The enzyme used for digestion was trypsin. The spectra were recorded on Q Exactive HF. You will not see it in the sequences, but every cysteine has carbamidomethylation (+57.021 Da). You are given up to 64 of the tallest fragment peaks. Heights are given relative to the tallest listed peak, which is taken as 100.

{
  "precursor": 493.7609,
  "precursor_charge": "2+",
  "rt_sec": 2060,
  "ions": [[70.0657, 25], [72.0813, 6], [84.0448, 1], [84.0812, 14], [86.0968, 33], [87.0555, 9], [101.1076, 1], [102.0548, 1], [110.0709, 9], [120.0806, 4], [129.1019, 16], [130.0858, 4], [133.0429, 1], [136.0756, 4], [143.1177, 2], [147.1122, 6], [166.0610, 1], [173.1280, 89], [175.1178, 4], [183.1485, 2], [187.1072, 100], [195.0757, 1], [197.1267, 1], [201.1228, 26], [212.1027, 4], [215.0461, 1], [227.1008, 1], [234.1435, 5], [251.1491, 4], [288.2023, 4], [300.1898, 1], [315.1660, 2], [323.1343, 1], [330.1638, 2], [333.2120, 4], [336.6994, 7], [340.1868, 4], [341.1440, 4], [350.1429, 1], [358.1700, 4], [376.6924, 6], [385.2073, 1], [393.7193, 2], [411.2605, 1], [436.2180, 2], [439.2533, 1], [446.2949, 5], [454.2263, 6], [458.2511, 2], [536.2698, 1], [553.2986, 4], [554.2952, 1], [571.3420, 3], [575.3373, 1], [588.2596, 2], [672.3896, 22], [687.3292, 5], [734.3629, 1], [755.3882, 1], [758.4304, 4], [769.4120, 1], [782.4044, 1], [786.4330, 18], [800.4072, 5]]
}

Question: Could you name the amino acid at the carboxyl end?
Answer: A = alanine.

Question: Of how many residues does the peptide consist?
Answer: Its length is 9 residues.

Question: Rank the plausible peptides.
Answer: DNKTEVIPA (prob. 95%)

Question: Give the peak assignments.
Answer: 187.1072 y(2), 300.1898 y(3), 358.1700 b(3), 588.2596 b(5), 687.3292 b(6), 800.4072 b(7), 341.1440 b(3)-17, 782.4044 b(7)-18, 330.1638 int. TEV, 439.2533 int. EVIP, 70.0657 imm. P, 72.0813 imm. V, 84.0448 imm. E-18, 84.0812 imm. K-17, 86.0968 imm. L/I, 87.0555 imm. N, 101.1076 imm. K, 102.0548 imm. E
Another precursor seems to contribute: SINPELVSK (2+, m/z 493.78): 147.1122 y(1), 201.1228 b(2), 234.1435 y(2), 315.1660 b(3), 333.2120 y(3), 446.2949 y(4), 575.3373 y(5), 672.3896 y(6), 786.4330 y(7)